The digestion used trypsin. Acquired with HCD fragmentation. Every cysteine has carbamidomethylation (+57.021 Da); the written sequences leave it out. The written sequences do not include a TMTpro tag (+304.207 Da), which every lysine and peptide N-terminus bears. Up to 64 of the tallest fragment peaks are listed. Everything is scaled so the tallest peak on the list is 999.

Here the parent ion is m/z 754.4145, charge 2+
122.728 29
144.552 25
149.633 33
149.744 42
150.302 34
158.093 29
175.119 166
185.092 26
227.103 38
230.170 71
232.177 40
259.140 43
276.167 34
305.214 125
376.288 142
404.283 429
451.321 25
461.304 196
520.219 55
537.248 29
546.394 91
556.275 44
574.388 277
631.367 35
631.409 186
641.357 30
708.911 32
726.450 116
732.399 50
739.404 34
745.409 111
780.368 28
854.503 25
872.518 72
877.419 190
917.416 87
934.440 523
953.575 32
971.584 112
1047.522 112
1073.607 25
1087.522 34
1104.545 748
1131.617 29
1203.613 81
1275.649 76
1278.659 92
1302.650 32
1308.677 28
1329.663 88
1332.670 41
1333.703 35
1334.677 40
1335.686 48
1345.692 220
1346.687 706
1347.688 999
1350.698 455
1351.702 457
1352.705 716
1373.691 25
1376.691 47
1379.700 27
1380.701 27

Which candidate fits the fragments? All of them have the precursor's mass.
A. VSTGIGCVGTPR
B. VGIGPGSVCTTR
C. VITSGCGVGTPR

(B)
Matched b and y fragment ions: 4 for A, 16 for B and 4 for C.

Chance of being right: 99%
Fragment annotation: [(158.093, "y1-NH3"), (175.119, "y1"), (259.140, "y2-NH3"), (276.167, "y2"), (305.214, "tag ion"), (376.288, "a1"), (404.283, "b1"), (461.304, "b2"), (520.219, "y4-NH3"), (537.248, "y4"), (546.394, "a3"), (574.388, "b3"), (631.409, "b4"), (745.409, "p-H2O++"), (780.368, "y7"), (854.503, "b7-H2O"), (872.518, "b7"), (877.419, "y8"), (917.416, "y9-NH3"), (934.440, "y9"), (953.575, "b8-H2O"), (971.584, "b8"), (1047.522, "y10"), (1087.522, "y11-NH3"), (1104.545, "y11"), (1131.617, "b9"), (1333.703, "b11")]